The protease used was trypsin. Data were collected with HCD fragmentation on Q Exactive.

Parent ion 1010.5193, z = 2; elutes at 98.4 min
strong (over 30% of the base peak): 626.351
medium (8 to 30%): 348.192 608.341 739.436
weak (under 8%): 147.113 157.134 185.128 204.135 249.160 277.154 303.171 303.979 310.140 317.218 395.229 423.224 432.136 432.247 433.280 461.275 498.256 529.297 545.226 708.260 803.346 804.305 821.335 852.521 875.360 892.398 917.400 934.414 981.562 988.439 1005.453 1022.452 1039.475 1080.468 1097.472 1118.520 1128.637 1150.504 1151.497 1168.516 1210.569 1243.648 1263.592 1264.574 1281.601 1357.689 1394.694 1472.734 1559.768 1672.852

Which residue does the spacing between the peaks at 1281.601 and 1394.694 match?
Difference 113.093, in line with leucine or isoleucine (L/I) (residue mass 113.084).

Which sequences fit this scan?
ALYLSDNDFEILPPDIGK
ID confidence: almost certain
Competing matches: none

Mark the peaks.
147.113 [y1] | 157.134 [a2] | 185.128 [b2] | 204.135 [y2] | 249.160 [internal LY-CO] | 277.154 [internal LY] | 310.140 [internal PPD] | 317.218 [y3] | 348.192 [b3] | 423.224 [internal LPPD] | 432.136 [internal SDND] | 432.247 [y4] | 433.280 [a4] | 461.275 [b4] | 529.297 [y5] | 608.341 [y6-H2O] | 626.351 [y6] | 739.436 [y7] | 852.521 [y8] | 892.398 [b8] | 981.562 [y9] | 1022.452 [b9-NH3] | 1039.475 [b9] | 1128.637 [y10] | 1150.504 [b10-H2O] | 1151.497 [b10-NH3] | 1168.516 [b10] | 1243.648 [y11] | 1263.592 [b11-H2O] | 1264.574 [b11-NH3] | 1281.601 [b11] | 1357.689 [y12] | 1394.694 [b12] | 1472.734 [y13] | 1559.768 [y14] | 1672.852 [y15]

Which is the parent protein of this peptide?
Ras suppressor protein 1 (RSU1, Q5E9C0), residues 138 to 155.

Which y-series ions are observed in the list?
y1, y2, y3, y4, y5, y6, y7, y8, y9, y10, y11, y12, y13, y14 and y15.

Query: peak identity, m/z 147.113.
Identity of m/z 147.113: y1 - the last residue (K), charge 1+.

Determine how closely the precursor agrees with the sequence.
Against the calculated m/z of 1010.5173, the error is +2.0 ppm.